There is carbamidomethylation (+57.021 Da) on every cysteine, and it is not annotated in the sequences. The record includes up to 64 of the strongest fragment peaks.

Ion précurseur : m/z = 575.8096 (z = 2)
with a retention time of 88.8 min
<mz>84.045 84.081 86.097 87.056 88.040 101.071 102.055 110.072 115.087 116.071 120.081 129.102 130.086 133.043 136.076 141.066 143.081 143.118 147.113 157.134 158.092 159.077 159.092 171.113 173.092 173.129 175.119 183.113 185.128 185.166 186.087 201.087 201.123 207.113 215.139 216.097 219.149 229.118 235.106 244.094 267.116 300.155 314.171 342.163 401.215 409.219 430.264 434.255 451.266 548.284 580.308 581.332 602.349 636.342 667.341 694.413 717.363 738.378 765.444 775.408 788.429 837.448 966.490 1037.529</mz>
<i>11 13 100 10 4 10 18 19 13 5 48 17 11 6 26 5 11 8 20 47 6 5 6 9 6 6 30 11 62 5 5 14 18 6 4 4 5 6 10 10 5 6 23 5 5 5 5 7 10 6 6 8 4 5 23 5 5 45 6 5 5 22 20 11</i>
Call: AANEALFSSIK, highly likely
Modified residues: none; Formula: C51H83N13O17; Monoisotopic mass: 1149.6030 Da; Share of listed intensity explained: 37%; Observed mass: 1149.605 Da
Peak identities: 147.113 = y1 | 434.255 = y4 | 581.332 = y5 | 694.413 = y6 | 765.444 = y7 | 143.081 = b2 | 717.363 = b7 | 129.102 = y1-H2O | 130.086 = y1-NH3 | 115.087 = a2 | 314.171 = int EAL | 84.045 = imm(E-H2O) | 84.081 = imm(K-NH3) | 86.097 = imm(L/I) | 87.056 = imm(N) | 102.055 = imm(E) | 120.081 = imm(F)

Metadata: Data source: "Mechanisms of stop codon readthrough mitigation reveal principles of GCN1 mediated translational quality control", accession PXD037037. Species in the dataset: Caenorhabditis elegans and Homo sapiens. The digesting enzyme was trypsin. Instrument used: Q Exactive HF. Fragmentation used: HCD.